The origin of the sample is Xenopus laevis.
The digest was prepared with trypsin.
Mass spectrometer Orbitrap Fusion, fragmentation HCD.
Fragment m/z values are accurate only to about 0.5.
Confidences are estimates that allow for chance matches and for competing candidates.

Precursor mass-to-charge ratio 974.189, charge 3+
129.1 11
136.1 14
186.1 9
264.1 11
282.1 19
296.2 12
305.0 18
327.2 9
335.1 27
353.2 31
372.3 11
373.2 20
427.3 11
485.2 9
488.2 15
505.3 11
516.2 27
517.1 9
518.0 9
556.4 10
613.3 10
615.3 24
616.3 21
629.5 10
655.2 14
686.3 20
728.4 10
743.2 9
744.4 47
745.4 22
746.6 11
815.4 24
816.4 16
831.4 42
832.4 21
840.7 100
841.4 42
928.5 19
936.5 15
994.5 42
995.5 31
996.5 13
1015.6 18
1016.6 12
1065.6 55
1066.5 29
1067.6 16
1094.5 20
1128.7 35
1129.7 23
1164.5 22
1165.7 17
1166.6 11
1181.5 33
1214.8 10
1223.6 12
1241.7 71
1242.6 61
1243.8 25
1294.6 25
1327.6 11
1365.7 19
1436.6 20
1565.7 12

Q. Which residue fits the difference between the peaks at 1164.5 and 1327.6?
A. The gap comes to 163.1. The residue that fits is tyrosine (Y), residue mass 163.1.

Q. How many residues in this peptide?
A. It has 28 residues.

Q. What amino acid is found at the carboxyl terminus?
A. Lysine [K].

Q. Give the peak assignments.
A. 305.0 y3, 505.3 y5, 744.4 y8, 831.4 y9, 994.5 y10, 1065.6 y11, 1164.5 y12, 1327.6 y13, 743.2 y15(2+), 840.7 y17(2+), 427.3 b4, 1015.6 b9, 1128.7 b10, 1241.7 b11, 928.5 b17(2+), 129.1 y1-H2O, 186.1 y2-H2O, 488.2 y5-NH3, 296.2 b3-H2O, 1223.6 b11-H2O, 136.1 imm. Y, 745.4 y8 isotope, 832.4 y9 isotope, 995.5 y10 isotope, 1016.6 b9 isotope, 1066.5 y11 isotope, 1129.7 b10 isotope, 1165.7 y12 isotope, 1242.6 b11 isotope

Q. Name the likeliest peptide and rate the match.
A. VTLLSDKEEILPPSAYVAYSPAATVTGK [99%]

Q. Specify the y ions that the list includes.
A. y3, y5, y8, y9, y10, y11, y12, y13, y15 and y17.

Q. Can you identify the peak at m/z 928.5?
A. What appears at m/z 928.5 is b17(2+), namely the first 17 residues (VTLLSDKEEILPPSAYV), charge 2+.

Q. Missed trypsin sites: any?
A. Missed after K7; count 1.

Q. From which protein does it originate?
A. Transferrin receptor protein 1 (tfrc.L, A0A1L8G9X7), residues 207 to 234.